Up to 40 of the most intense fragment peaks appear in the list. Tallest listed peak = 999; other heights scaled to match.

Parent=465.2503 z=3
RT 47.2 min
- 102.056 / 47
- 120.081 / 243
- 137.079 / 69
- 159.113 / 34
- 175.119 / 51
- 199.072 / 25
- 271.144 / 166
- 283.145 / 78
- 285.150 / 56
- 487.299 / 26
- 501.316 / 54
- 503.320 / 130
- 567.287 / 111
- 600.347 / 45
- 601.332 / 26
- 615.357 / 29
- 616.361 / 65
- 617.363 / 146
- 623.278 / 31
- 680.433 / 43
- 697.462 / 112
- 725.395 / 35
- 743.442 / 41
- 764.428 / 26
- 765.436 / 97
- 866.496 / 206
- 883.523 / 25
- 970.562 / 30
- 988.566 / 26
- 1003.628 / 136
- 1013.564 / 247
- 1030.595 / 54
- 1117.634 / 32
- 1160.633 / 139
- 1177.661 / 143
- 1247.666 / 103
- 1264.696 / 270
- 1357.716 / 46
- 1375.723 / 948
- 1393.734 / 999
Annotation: 102.056: a1+, 120.081: F immonium, 175.119: y1+, 199.072: b2-H2O+, 680.433: y5-NH3+, 697.462: y5+, 866.496: y7-NH3+, 883.523: y7+, 1013.564: y8-NH3+, 1030.595: y8+, 1160.633: y9-NH3+, 1177.661: y9+, 1247.666: y10-NH3+, 1264.696: y10+, 1393.734: parent+
Rank 1: ESFFGERRIPR
Match probability: 99%
Modified residues: none; Backbone bonds with an ion: 6 of 10; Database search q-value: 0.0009; Protein's organism: Homo sapiens; Neutral mass: 1392.729 Da; Residues the ladder does not order: G5-E6, R7-P10

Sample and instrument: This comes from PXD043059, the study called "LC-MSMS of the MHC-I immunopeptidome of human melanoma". The biological source of the sample is Homo sapiens. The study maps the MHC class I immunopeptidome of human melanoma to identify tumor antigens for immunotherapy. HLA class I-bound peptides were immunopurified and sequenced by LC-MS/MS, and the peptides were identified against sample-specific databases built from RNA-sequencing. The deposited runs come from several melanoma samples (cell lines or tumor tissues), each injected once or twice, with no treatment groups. The sample: extract: MHC class I immunoprecipitated peptides. These peptides were analyzed without prior protease digestion. What were the spectra measured on? orbitrap.